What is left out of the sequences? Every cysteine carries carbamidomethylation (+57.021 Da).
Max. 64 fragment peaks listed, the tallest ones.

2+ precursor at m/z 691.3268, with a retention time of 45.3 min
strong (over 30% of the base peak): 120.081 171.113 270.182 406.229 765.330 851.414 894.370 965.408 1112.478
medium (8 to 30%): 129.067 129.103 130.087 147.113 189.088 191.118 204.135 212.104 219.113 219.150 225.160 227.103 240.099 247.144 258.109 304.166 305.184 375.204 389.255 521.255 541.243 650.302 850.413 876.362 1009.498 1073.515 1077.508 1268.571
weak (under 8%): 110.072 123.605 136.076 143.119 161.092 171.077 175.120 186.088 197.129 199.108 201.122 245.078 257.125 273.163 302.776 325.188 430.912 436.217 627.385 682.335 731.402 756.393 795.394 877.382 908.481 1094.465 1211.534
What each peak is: {"Imm-F": 120.081, "y1-H2O": 129.103, "y1-NH3": 130.087, "a2": 143.119, "y1": 147.113, "b2": 171.113, "internal-FA-CO": 191.118, "y2": 204.135, "internal-FA": 219.113, "internal-VF-CO": 219.150, "internal-ED": 245.078, "internal-VF": 247.144, "b3": 270.182, "internal-GVF": 304.166, "y3": 305.184, "internal-GVFA": 375.204, "y4": 406.229, "y5": 521.255, "y6": 650.302, "y7": 765.330, "y8-H2O": 876.362, "y8": 894.370, "y9": 965.408, "y10-H2O": 1094.465, "y10": 1112.478, "y11": 1211.534, "y12": 1268.571}
Best candidate: IGVFAEDEDTTGK
Match confidence: very high, 99%
Close rivals: none close
Mods: none
Molecular formula: C59H92N14O24
Share of listed intensity explained: 71%
Bond coverage: 12 of 12
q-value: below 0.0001
Protein match: Calcium-transporting ATPase sarcoplasmic/endoplasmic reticulum type (SERCA, P22700)
Taxon: Drosophila melanogaster
Observed mass: 1380.639 Da
Residues the ladder does not order: none

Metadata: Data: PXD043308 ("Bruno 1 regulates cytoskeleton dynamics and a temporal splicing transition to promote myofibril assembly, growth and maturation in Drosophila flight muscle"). The sample was prepared from Drosophila melanogaster. Sample details: material: flight muscle. Enzyme: trypsin. The mass spectrometer used was Q Exactive HF, with HCD as the fragmentation method.